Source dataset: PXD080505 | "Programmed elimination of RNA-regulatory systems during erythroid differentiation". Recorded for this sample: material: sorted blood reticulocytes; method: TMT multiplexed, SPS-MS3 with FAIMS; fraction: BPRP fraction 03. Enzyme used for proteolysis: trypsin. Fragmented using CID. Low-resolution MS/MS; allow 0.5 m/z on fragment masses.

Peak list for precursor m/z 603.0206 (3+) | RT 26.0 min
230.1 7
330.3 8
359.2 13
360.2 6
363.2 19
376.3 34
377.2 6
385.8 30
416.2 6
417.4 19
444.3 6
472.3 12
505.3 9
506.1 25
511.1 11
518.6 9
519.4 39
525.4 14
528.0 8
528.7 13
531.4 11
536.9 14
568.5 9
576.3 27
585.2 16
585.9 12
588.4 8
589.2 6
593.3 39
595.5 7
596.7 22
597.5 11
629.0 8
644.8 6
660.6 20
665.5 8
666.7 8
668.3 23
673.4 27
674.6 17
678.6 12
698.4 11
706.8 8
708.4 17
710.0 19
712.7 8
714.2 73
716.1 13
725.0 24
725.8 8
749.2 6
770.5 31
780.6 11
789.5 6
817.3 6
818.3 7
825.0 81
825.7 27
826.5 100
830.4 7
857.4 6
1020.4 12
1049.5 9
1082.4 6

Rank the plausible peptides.
#1 [TMT6plex]-ELPRPGASPPAEK[TMT6plex] (prob. 99%)

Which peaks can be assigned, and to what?
  376.3 y(1)
  505.3 y(2)
  576.3 y(3)
  673.4 y(4)
  770.5 y(5)
  385.8 y(5)++
  857.4 y(6)
  1082.4 y(9)
  668.3 y(11)++
  725.0 y(12)++
  472.3 b(2)
  363.2 b(4)++
  519.4 b(8)++
  708.4 b(4)-NH3
  444.3 a(2)
  359.2 b(1) or y(1)-NH3
  377.2 y(1) 13C

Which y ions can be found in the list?
y1, y2, y3, y4, y5, y6, y9, y11 and y12.

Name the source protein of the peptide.
GTP cyclohydrolase 1 (Gch1, Q05915, Mus musculus), residues 17 to 29.

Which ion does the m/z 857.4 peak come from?
The peak at m/z 857.4 is y(6): the last 6 residues (SPPAEK), charge 1+.